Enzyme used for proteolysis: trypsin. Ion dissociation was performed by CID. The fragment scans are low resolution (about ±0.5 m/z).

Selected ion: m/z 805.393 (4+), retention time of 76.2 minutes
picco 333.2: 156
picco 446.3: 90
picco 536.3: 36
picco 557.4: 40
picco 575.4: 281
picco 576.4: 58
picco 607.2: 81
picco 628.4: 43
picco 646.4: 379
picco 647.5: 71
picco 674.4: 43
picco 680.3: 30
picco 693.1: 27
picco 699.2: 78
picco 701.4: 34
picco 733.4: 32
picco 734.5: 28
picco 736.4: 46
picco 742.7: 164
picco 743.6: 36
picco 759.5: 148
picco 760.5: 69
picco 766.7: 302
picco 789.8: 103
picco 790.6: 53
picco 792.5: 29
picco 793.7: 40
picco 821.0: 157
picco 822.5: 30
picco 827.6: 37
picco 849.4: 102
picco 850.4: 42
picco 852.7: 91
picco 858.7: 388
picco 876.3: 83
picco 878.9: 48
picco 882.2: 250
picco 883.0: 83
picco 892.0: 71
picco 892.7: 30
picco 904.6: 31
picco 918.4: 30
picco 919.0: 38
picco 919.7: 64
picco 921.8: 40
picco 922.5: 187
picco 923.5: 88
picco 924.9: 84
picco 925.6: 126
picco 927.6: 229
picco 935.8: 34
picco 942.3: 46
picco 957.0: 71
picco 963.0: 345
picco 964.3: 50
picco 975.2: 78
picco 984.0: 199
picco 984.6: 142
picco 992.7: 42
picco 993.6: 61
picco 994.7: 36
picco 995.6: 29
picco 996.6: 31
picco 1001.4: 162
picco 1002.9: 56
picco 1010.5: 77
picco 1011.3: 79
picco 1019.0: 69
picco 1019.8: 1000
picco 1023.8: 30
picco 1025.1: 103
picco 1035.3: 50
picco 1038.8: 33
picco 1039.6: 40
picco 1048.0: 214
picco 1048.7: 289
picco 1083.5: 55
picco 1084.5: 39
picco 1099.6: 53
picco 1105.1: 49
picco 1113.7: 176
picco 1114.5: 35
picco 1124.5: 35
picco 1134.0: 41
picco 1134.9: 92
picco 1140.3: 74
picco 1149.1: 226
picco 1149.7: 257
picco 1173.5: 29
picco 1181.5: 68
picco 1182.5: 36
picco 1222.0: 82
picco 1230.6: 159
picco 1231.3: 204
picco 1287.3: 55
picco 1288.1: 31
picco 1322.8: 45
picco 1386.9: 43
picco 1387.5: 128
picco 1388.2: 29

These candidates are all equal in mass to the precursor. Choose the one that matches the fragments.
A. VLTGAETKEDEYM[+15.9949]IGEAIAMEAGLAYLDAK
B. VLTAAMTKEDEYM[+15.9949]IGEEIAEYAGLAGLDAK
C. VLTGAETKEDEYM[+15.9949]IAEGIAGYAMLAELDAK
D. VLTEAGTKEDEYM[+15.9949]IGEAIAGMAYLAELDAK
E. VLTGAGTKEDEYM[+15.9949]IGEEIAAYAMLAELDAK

It's D: VLTEAGTKEDEYM[+15.9949]IGEAIAGMAYLAELDAK. b and y ions matched: 22 for A, 8 for B, 22 for C, 29 for D and 14 for E.

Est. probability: 99%
Peaks accounted for: 1019.8 is b19++, 646.4 is y6+, 575.4 is y5+, 927.6 is b17++, 1149.1 is b22++, 1048.0 is b20++, 984.0 is b18++, 922.5 is y8+, 1113.7 is b21++, 742.7 is b13++, 1230.6 is b23++, 333.2 is y3+, 759.5 is y7+, 1387.5 is b26++, 446.3 is y4+, 923.5 is y8+ 13C, 647.5 is y6+ 13C, 892.0 is b16++, 760.5 is y7+ 13C, 993.6 is y9+, 576.4 is y5+ 13C, 1287.3 is b24++, 1322.8 is b25++, 628.4 is y6-H2O+, 827.6 is b15++, 994.7 is y9+ 13C, 1124.5 is y10+